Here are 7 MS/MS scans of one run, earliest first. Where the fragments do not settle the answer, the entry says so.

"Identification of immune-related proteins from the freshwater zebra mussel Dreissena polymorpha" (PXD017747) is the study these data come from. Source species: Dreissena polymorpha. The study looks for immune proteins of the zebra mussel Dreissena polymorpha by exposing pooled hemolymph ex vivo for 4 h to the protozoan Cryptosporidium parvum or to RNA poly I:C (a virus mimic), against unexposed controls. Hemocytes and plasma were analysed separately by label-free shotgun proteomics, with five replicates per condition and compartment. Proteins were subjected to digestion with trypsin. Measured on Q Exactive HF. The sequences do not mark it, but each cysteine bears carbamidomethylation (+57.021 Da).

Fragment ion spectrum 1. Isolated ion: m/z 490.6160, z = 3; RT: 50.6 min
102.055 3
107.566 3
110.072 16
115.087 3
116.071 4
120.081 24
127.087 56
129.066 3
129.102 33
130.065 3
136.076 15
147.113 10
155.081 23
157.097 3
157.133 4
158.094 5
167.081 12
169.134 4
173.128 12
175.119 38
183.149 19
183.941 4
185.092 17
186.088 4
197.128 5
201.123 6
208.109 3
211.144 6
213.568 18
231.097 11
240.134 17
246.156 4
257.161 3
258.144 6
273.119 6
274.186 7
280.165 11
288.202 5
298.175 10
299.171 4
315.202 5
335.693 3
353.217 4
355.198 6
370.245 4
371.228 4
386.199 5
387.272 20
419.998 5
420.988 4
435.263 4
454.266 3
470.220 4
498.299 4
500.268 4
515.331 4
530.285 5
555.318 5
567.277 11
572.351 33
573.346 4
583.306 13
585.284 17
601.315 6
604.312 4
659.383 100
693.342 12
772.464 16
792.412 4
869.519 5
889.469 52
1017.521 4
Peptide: EKTEIPLSGQLVR - 0.99
Calculated mass: 1468.8249 Da
Ion assignments:
659.383 → y6
175.119 → y1
572.351 → y5
387.272 → y3
240.134 → b2-H2O
772.464 → y7
583.306 → b5-H2O
280.165 → internal PLS-H2O
298.175 → internal PLS
274.186 → y2
273.119 → internal SGQ
355.198 → internal PLSG
258.144 → b2
601.315 → b5
555.318 → y5-NH3
869.519 → y8
158.094 → y1-NH3
470.220 → b4-H2O
515.331 → y4
498.299 → y4-NH3
435.263 → y8^2
370.245 → y3-NH3
299.171 → internal GQL
257.161 → y2-NH3
102.055 → a1

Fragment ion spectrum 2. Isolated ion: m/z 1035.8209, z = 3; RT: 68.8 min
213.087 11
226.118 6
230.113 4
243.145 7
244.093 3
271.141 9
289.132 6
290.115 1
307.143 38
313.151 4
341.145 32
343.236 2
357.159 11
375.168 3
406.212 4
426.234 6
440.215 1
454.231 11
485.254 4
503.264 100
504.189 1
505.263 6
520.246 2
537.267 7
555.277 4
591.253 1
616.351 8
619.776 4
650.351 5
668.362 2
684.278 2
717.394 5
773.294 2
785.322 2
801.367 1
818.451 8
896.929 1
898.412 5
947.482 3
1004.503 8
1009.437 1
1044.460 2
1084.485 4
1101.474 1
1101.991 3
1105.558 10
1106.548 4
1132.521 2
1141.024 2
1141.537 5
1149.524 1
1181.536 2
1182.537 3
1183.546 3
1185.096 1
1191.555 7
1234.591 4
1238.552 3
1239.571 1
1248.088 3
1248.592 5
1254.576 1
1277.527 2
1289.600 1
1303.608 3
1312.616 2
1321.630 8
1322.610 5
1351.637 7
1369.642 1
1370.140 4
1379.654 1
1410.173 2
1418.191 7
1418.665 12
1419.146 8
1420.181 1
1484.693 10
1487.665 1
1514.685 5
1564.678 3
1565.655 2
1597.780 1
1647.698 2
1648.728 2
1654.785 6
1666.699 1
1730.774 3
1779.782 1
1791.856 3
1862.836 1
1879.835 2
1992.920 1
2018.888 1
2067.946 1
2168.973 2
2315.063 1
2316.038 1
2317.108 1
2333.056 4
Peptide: unidentified

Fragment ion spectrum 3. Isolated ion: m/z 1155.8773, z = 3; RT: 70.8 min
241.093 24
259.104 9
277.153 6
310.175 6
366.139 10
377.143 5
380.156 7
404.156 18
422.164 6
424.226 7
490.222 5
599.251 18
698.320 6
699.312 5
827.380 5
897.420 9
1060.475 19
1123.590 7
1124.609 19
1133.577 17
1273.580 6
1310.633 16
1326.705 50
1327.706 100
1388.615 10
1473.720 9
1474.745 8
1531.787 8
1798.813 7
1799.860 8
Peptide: NGSYIFYIYAKEDTPANKDNVYAQVCEYK selected as M+2 - 0.70; NGSYIFYIYAKEDTPAN[Deamidated]KDNVYAQVCEYK selected as M+1 - 0.20
Ion assignments (best match):
241.093 → b3-H2O
1060.475 → y8
404.156 → b4-H2O
599.251 → y4
1310.633 → b23-H2O^2
1388.615 → y11
259.104 → b3
897.420 → y7
424.226 → internal YIF
1798.813 → y15
698.320 → y5
1273.580 → y10
422.164 → b4
310.175 → y2
827.380 → b7-H2O

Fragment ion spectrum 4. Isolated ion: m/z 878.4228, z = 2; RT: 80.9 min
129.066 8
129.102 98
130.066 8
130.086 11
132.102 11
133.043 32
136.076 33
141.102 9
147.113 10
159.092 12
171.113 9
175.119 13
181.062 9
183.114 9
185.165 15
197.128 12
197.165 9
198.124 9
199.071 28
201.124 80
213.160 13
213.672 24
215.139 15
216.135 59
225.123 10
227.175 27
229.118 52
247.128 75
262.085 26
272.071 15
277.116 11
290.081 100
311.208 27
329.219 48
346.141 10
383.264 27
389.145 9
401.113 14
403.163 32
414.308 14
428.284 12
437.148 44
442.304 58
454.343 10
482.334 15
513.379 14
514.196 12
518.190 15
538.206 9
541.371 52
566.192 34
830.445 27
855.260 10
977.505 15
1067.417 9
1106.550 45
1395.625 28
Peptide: SKIIVCEFECELDI selected as M+1 - 0.99
Calculated mass: 1753.8267 Da
Ion assignments:
247.128 → y2
216.135 → b2
442.304 → b4
229.118 → y2-H2O
541.371 → b5
329.219 → b3
1106.550 → b9
437.148 → internal CEF
566.192 → internal CEFE
403.163 → internal CEL
133.043 → immonium C(cam)
1395.625 → b11
311.208 → b3-H2O
830.445 → b7
518.190 → internal CELD
977.505 → b8
414.308 → a4
513.379 → a5
132.102 → y1
198.124 → b2-H2O

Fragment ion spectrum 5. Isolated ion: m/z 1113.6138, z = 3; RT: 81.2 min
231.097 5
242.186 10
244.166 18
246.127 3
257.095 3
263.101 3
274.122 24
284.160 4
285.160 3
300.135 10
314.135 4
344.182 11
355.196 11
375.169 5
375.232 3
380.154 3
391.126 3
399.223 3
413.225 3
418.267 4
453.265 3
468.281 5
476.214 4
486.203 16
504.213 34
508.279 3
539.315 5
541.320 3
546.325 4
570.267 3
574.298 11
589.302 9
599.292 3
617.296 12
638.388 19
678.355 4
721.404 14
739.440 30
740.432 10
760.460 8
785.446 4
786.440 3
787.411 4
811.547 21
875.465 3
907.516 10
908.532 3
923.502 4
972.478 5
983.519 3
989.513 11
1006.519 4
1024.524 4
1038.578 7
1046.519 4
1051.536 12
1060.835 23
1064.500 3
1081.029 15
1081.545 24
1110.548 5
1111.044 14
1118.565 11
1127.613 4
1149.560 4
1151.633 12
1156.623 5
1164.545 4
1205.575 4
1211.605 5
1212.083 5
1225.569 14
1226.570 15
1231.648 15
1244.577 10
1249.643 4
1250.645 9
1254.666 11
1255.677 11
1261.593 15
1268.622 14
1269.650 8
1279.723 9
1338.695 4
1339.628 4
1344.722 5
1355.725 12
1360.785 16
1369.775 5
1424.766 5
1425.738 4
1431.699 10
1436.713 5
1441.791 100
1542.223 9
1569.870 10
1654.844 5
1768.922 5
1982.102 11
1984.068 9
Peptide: LCTEIPEKLGLTPAMLKPLIENDTLESAIK selected as M+1 - 0.85
Calculated mass: 3336.7925 Da
Ion assignments:
504.213 → b4
274.122 → b2
486.203 → b4-H2O
1355.725 → b12
617.296 → b5
1255.677 → b11 iso1
1254.666 → b11
242.186 → y2-H2O
589.302 → a5
375.169 → b3
1654.844 → b15
1424.766 → y13-H2O
1425.738 → y13-NH3
1127.613 → y21^2
418.267 → y4
1338.695 → b12-NH3
678.355 → b12^2
476.214 → a4
983.519 → y18-NH3^2
599.292 → b5-H2O
875.465 → b16-H2O^2
246.127 → a2

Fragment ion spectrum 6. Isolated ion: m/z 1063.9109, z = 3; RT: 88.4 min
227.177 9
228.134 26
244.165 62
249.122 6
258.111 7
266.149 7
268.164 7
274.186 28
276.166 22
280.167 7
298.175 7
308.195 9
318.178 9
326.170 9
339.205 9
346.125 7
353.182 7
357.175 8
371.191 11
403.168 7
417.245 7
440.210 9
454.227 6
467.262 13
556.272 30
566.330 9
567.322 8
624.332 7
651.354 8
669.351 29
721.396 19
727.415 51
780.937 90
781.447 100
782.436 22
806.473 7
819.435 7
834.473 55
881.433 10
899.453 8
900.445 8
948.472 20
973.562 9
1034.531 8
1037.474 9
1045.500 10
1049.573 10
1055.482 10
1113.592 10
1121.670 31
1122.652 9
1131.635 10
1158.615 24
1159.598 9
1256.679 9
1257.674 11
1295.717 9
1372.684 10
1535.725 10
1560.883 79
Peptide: NLEQAITEYPGLAGAVPPASSPLAIPVTWPK selected as M+2 - 0.90
Calculated mass: 3186.6965 Da
Ion assignments:
780.937 → y15^2
1560.883 → y15
244.165 → y2
727.415 → y6
1121.670 → y10
556.272 → b5
669.351 → b6
228.134 → b2
467.262 → internal PGLAGA
371.191 → internal LEQ
1045.500 → b9-NH3
881.433 → b8-H2O
440.210 → internal PPASS
1295.717 → y12
339.205 → internal PGLA
357.175 → b3
651.354 → b6-H2O
899.453 → b8
353.182 → internal PPAS
280.167 → internal SPL-H2O
268.164 → internal PGL
266.149 → y4^2
298.175 → internal SPL

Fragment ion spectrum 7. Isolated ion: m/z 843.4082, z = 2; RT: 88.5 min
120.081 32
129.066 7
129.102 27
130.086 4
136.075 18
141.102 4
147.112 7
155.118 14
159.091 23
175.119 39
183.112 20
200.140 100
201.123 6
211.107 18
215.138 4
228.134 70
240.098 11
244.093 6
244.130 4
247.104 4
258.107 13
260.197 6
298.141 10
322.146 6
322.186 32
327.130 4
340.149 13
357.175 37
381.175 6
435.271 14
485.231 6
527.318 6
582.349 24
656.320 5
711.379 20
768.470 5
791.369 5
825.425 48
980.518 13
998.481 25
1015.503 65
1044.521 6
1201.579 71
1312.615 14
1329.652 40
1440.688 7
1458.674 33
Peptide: NLEQWW[Trp->Kynurenin]NEFIFR - 0.90
Calculated mass: 1684.7998 Da
Ion assignments:
200.140 → a2
1201.579 → y8
228.134 → b2
1015.503 → y7
825.425 → y6
1329.652 → y9
175.119 → y1
357.175 → b3
1458.674 → y10
322.186 → y2
120.081 → immonium F
998.481 → y7-NH3
582.349 → y4
159.091 → immonium W
711.379 → y5
211.107 → b2-NH3
1312.615 → y9-NH3
435.271 → y3
258.107 → internal EQ
340.149 → b3-NH3
240.098 → internal EQ-H2O
1440.688 → y10-H2O
485.231 → b4
244.093 → internal NE
656.320 → y9-H2O^2